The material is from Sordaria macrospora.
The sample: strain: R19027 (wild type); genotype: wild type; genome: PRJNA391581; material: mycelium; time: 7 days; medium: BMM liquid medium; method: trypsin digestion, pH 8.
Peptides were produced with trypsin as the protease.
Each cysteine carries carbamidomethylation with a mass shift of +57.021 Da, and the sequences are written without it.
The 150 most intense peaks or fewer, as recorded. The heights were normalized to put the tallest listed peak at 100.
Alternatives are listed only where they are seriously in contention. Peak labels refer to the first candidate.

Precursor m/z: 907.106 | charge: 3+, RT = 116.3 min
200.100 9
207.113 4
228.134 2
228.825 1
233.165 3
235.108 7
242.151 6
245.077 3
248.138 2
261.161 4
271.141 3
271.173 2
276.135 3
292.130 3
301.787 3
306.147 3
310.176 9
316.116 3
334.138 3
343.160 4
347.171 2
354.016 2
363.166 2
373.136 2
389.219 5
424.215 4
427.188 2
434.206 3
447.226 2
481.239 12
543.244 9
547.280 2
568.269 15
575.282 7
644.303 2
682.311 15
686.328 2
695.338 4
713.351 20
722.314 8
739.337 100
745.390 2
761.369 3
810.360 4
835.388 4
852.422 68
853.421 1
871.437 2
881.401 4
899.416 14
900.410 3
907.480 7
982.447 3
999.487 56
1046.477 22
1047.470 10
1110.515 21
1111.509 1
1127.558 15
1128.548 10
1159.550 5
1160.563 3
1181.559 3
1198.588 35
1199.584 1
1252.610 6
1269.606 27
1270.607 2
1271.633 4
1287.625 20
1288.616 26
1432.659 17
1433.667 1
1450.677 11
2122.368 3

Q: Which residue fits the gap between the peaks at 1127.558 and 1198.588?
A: The observed gap, 71.030, agrees with the residue mass of alanine (A), 71.037.

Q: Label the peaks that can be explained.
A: 310.176 -> y2 +YK, 424.215 -> y3 +N, 481.239 -> y4 +G, 568.269 -> y5 +S, 682.311 -> y6 +N, 739.337 -> y7 +G, 852.422 -> y8 +L, 999.487 -> y9 +F, 1127.558 -> y10 +Q, 1198.588 -> y11 +A, 1269.606 -> y12 +A, 1432.659 -> y13 +Y, 228.134 -> b3 +AGV, 343.160 -> b4 +D, 543.244 -> b6 +EA, 713.351 -> b8 +GL, 899.416 -> b10 +N(deam)A, 1046.477 -> b11 +F, 1159.550 -> b12 +L, 1287.625 -> b13 +Q, 1450.677 -> b14 +Y, 722.314 -> y7-NH3, 835.388 -> y8-NH3, 982.447 -> y9-NH3, 1110.515 -> y10-NH3, 1181.559 -> y11-NH3, 1252.610 -> y12-NH3, 695.338 -> b8-H2O, 810.360 -> b9-H2O, 881.401 -> b10-H2O, 207.113 -> internal-YA-CO, 233.165 -> internal-FL-CO, 235.108 -> internal-YA, 242.151 -> internal-LQ, 245.077 -> internal-DE, 248.138 -> internal-QF-CO, 261.161 -> internal-FL, 271.141 -> internal-AAQ, 276.135 -> internal-QF, 292.130 -> internal-QY, 306.147 -> internal-YAA, 316.116 -> internal-DEA, 334.138 -> internal-N(deam)AF, 347.171 -> internal-AQF, 363.166 -> internal-QYA, 373.136 -> internal-DEAG, 389.219 -> internal-FLQ, 447.226 -> internal-LN(deam)AF, 853.421 -> y8+i, 1111.509 -> y10-NH3+i, 1199.584 -> y11+i, 1270.607 -> y12+i, 1433.667 -> y13+i

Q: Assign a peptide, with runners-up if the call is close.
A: AGVDEAGLN(deam)AFLQYAAQFLGNSGNYK
Confidence: 0.95

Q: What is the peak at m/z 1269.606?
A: The ion y12 accounts for m/z 1269.606: the last 12 residues (AAQFLGNSGNYK), charge 1+.

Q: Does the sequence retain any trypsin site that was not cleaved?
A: Zero missed sites.

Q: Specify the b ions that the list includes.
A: b3, b4, b6, b8, b10, b11, b12, b13 and b14.